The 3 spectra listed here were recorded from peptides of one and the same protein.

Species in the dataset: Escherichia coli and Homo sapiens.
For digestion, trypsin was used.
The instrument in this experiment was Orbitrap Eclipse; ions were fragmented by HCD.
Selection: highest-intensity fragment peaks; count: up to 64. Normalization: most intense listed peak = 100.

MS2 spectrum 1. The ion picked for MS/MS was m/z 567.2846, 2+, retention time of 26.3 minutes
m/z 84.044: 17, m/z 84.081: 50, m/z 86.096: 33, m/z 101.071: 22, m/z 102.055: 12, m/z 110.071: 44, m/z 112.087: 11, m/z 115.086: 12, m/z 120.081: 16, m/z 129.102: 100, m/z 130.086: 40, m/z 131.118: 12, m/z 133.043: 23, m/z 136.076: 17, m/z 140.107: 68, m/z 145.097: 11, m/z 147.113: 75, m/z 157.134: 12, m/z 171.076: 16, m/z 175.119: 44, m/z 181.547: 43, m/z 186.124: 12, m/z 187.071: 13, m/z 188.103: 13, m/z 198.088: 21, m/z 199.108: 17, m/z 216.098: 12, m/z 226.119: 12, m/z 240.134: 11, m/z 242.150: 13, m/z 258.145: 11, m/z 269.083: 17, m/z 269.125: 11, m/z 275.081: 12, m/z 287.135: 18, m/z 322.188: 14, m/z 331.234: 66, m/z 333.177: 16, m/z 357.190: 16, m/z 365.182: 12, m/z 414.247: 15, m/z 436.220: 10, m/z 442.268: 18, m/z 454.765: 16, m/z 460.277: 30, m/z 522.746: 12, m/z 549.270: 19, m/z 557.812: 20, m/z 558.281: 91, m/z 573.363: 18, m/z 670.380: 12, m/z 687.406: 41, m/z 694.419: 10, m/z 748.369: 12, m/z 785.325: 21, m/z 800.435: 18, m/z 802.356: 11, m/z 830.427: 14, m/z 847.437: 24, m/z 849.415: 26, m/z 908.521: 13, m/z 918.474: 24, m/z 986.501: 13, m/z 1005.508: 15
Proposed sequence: QSAC(cam)NLEK(prop)K (prob. 0.90)
Fragment matches:
84.044 imm E-H2O
84.081 imm K-NH3
86.096 imm L/I
101.071 a1
102.055 imm E
129.102 y1-H2O
130.086 y1-NH3
133.043 imm C(cam)
147.113 y1
188.103 a2
198.088 b2-H2O
216.098 b2
269.125 b3-H2O
275.081 internal C(cam)N
287.135 b3
331.234 y2
442.268 y3-H2O
460.277 y3
558.281 p-H2O++
573.363 y4
670.380 y5-NH3
687.406 y5
785.325 b7-H2O
847.437 y6
918.474 y7
1005.508 y8

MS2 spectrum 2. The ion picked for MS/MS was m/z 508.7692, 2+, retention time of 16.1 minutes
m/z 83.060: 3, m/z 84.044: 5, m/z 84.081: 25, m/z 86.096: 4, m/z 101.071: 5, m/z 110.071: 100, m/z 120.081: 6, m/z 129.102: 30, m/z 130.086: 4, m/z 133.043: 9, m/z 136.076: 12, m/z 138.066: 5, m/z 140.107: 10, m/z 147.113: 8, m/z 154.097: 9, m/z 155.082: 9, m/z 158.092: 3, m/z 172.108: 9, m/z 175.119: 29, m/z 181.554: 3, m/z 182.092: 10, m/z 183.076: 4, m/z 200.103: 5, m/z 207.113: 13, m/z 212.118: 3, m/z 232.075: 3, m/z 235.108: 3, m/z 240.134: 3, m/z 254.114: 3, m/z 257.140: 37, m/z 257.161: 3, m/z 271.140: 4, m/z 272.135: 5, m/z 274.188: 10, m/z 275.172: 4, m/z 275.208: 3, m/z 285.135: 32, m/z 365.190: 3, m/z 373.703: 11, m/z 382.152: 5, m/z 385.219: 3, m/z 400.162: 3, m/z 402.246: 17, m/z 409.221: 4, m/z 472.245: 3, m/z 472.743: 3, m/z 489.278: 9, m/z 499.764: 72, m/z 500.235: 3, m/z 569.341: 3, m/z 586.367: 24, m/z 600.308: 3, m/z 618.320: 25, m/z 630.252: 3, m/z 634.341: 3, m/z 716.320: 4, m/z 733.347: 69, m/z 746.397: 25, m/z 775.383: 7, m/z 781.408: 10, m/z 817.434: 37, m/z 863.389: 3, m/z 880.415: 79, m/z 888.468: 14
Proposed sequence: QAAC(cam)K(prop)QVR (prob. 0.90)
Fragment matches:
84.044 imm Q-NH3
101.071 a1
133.043 imm C(cam)
158.092 y1-NH3
172.108 a2
175.119 y1
182.092 b2-H2O
183.076 b2-NH3
200.103 b2
254.114 b3-NH3
257.161 y2-NH3
271.140 b3
274.188 y2
365.190 y5-NH3++
373.703 y5++
385.219 y3-NH3
402.246 y3
409.221 y6++
499.764 p-H2O++
569.341 y4-NH3
586.367 y4
746.397 y5
817.434 y6
888.468 y7

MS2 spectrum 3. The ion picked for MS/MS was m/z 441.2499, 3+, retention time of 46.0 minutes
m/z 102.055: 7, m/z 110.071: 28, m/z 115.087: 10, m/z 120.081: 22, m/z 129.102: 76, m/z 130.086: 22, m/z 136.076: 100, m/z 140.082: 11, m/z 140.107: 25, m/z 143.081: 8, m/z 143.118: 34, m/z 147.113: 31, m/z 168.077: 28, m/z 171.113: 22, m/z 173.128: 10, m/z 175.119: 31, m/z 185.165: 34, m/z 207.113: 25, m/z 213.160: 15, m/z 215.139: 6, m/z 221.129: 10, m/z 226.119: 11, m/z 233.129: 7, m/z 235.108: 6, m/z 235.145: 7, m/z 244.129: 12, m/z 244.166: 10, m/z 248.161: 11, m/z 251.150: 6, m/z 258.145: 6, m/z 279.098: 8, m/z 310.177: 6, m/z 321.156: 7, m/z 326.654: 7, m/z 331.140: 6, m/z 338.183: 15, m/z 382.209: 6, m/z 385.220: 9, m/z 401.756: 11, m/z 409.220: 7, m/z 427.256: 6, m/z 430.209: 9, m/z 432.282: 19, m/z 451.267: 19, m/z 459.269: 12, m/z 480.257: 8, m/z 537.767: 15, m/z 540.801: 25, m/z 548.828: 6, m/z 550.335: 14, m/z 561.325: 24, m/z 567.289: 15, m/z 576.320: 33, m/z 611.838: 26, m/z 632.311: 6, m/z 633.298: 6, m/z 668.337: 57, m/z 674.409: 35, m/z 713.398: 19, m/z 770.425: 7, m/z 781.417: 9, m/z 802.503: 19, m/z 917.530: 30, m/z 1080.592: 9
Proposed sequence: VAAYDKLEK(prop)TK (prob. 0.90)
Fragment matches:
102.055 imm E
115.087 internal AA-CO
129.102 y1-H2O
130.086 y1-NH3
136.076 imm Y
143.081 internal AA
143.118 a2
147.113 y1
171.113 b2
207.113 internal AY-CO
235.108 internal AY
244.129 internal DK
248.161 y2
279.098 internal YD
401.756 y6++
427.256 internal LEK(prop)
432.282 y3
459.269 y7++
540.801 y8++
561.325 y4
576.320 y9++
611.838 y10++
674.409 y5
802.503 y6
917.530 y7
1080.592 y8

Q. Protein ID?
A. Myosin-9 (MYH9, P35579, Homo sapiens).